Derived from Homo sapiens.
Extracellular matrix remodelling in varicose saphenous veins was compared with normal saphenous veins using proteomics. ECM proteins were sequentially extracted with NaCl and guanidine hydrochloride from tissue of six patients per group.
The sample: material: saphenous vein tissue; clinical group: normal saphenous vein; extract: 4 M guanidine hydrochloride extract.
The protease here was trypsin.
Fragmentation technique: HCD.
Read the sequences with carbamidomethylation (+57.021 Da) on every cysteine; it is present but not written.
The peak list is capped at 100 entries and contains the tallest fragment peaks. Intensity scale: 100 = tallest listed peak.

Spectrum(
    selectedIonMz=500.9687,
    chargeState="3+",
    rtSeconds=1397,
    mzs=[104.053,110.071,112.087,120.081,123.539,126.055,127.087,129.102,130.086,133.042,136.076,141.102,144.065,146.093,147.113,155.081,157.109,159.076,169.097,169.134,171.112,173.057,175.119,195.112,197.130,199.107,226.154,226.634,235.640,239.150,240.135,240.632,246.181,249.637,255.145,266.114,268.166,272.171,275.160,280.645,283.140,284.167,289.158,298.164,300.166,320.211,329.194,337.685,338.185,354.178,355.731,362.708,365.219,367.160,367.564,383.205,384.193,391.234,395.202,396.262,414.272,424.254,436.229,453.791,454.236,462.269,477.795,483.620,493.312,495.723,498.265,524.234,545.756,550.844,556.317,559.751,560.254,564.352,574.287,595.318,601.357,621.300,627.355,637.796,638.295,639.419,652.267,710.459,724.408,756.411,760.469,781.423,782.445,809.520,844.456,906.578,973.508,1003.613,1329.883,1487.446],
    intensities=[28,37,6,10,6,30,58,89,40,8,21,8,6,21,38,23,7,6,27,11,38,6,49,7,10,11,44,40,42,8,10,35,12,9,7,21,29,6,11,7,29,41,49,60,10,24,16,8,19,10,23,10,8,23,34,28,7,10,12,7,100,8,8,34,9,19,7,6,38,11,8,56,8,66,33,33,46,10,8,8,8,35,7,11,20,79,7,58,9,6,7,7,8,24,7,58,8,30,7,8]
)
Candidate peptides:
#1 [Carbamyl]-QKTPPPVAPKPAVK: 99%
Modifications: carbamylation on the N-terminus | Calculated mass: 1499.8824 Da | Explained intensity: 48% | From protein: Synaptopodin-2 (SYNPO2, Q9UMS6) | Residues: 753-766 | Organism: Homo sapiens | Precursor neutral mass: 1499.884 Da | Order not fixed by the main ion series: Q1-K2, P9-K10, P11-A12
Annotation: 147.113 [y1]; 246.181 [y2]; 414.272 [y4]; 639.419 [y6]; 320.211 [y6 2+]; 710.459 [y7]; 355.731 [y7 2+]; 809.520 [y8]; 906.578 [y9]; 453.791 [y9 2+]; 550.844 [y11 2+]; 367.564 [y11 3+]; 300.166 [b2]; 498.265 [b4]; 249.637 [b4 2+]; 595.318 [b5]; 298.164 [b5 2+]; 129.102 [y1-H2O]; 130.086 [y1-NH3]; 396.262 [y4-H2O]; 283.140 [b2-NH3]; 383.205 [b3-H2O]; 384.193 [b3-NH3]; 240.632 [b4-H2O 2+]; 289.158 [b5-H2O 2+]; 337.685 [b6-H2O 2+]; 844.456 [b8-H2O]; 272.171 [a2]; 268.166 [internal PVA]; 365.219 [internal PPVA]; 391.234 [internal PPPV]; 424.254 [internal KTPP]; 462.269 [internal PPPVA]; 493.312 [internal PVAPK]